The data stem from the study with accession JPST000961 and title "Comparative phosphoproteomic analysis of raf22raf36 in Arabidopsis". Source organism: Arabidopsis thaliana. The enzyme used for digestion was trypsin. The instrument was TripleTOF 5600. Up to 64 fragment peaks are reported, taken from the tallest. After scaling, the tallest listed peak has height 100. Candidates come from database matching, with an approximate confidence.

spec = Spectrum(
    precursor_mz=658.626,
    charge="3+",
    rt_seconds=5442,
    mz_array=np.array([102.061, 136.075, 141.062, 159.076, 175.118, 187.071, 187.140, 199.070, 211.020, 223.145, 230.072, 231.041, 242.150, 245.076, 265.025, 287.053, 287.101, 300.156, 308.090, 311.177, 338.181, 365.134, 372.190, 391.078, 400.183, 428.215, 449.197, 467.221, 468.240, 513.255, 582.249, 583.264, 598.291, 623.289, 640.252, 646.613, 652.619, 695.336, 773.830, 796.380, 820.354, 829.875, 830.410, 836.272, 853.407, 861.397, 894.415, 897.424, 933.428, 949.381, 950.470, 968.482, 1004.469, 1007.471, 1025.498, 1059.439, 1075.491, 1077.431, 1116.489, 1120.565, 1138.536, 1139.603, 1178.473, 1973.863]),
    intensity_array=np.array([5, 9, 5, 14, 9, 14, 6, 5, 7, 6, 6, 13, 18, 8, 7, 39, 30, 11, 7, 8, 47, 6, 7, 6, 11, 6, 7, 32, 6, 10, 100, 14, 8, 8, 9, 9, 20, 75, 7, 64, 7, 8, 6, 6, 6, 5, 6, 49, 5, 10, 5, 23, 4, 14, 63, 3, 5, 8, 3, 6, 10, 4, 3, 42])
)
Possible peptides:
1) GELQC(gsh)IGATTLDEYR - moderate, 70%
2) GELQC(gsh)IGATTIDEYR - very weak, 20%
The I/L forms fit the peaks equally well.
Fragment ions for the leading candidate:
mz,ion
136.075,imm. Y
159.076,a2
175.118,y1
187.071,b2
242.150,int(LQ)
245.076,int(DE)
300.156,b3
338.181,y2
428.215,b4
467.221,y3
513.255,y9^2
582.249,y4
652.619,precursor-18^3
695.336,y5
773.830,y11^2
796.380,y6
894.415,y13^2
897.424,y7
949.381,b6
950.470,y8-18
968.482,y8
1007.471,y9-18
1025.498,y9
1059.439,b8-18
1077.431,b8
1120.565,y10-18
1178.473,b9
1973.863,precursor